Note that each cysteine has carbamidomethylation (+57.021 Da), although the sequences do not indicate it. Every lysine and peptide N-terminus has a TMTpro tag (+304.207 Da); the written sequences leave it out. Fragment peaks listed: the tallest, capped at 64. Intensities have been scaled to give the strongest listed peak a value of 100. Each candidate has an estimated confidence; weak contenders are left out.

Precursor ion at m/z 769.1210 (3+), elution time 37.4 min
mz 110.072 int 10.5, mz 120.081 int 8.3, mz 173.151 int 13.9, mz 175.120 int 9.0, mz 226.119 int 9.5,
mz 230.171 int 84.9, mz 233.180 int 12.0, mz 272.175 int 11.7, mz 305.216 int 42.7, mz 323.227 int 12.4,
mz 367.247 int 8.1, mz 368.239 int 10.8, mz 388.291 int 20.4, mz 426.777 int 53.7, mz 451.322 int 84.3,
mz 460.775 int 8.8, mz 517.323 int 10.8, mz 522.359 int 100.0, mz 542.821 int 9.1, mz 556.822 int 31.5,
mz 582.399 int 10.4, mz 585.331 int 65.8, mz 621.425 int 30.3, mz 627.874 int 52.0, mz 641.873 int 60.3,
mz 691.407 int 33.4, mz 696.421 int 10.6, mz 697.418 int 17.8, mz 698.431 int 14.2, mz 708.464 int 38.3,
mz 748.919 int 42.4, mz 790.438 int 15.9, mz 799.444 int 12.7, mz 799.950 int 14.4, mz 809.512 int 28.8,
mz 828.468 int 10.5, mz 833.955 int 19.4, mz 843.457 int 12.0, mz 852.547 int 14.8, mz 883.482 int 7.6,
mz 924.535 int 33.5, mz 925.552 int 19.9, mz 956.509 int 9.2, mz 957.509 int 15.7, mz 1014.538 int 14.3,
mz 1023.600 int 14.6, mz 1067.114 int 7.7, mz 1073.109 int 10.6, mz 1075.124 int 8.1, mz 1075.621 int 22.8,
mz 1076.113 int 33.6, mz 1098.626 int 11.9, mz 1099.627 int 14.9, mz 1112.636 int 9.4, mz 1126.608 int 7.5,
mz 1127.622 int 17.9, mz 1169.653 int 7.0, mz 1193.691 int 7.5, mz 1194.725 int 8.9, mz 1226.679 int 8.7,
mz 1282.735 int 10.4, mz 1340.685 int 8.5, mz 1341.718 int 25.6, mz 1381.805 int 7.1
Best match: KDMEGLVDTSVAK
How sure: highly likely
Lower-ranked matches: none found
Mods: only the fixed ones
Formula: C82[13C]21H176N18[15N]6O31S
Calculated mass: 2304.3181 Da
Matched intensity: 56%
Backbone bonds with an ion: 10 of 12
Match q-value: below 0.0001
Order taken from the database: K1-D2, M3-E4
Annotation:
  522.359 y2
  451.322 y1
  585.331 b5²⁺
  641.873 b6²⁺
  426.777 b2²⁺
  305.216 intact tag
  748.919 b8²⁺
  708.464 y4
  924.535 y6
  691.407 b7²⁺
  556.822 b4²⁺
  621.425 y3
  809.512 y5
  833.955 b10-H2O²⁺
  790.438 b9-H2O²⁺
  852.547 b2
  1023.600 y7
  799.950 b9²⁺ M+1
  799.444 b9²⁺
  1282.735 b6
  1112.636 b4
  883.482 b11-H2O²⁺
  1381.805 b7
  1169.653 b5

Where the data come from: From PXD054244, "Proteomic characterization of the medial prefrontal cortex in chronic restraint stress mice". Taxonomy: Mus musculus. For digestion, trypsin was used. The instrument in this experiment was Orbitrap Fusion Lumos.